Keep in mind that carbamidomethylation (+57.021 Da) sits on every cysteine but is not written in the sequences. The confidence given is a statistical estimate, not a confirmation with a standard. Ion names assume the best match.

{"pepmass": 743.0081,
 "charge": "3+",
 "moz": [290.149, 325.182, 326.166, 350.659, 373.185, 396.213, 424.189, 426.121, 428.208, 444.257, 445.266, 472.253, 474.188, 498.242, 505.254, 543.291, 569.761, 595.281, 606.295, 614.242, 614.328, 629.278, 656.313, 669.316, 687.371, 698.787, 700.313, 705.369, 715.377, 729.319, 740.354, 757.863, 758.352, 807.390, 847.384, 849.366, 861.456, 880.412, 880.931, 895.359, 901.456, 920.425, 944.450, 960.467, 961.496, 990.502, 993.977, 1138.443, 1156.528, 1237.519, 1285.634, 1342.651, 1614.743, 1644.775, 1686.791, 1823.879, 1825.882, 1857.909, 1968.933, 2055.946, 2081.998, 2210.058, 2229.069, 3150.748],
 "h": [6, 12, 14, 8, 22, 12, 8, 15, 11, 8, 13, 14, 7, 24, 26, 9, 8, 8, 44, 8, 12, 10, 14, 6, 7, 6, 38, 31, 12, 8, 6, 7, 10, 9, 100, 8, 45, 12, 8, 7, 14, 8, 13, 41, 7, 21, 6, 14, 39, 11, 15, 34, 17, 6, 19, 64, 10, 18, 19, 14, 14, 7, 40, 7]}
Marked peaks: [(505.254, "y4+"), (606.295, "y5+ +T"), (705.369, "y6+ +V"), (861.456, "y8+ +GV"), (990.502, "y9+ +E"), (901.456, "y17++"), (426.121, "b5+"), (895.359, "b9+"), (1138.443, "b12+ +GDA"), (1237.519, "b13+ +V"), (687.371, "y6-H2O+")]
Top candidate: GDSGSPLVCGDAVEGVVTWGSR plus a sodium ion in place of a proton (+21.982 Da), site not determined (0.40)
Precursor neutral mass: 2226.002 Da

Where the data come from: Sample source (organism): Mus musculus. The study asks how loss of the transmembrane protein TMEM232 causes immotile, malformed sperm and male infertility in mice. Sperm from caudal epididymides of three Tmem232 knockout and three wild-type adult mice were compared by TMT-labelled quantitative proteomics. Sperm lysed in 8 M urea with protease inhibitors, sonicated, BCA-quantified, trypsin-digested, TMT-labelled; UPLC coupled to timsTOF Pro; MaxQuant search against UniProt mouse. Enzyme: trypsin. Acquisition instrument: timsTOF Pro. Fragments with a clear isotope pattern were recalculated as singly charged ions.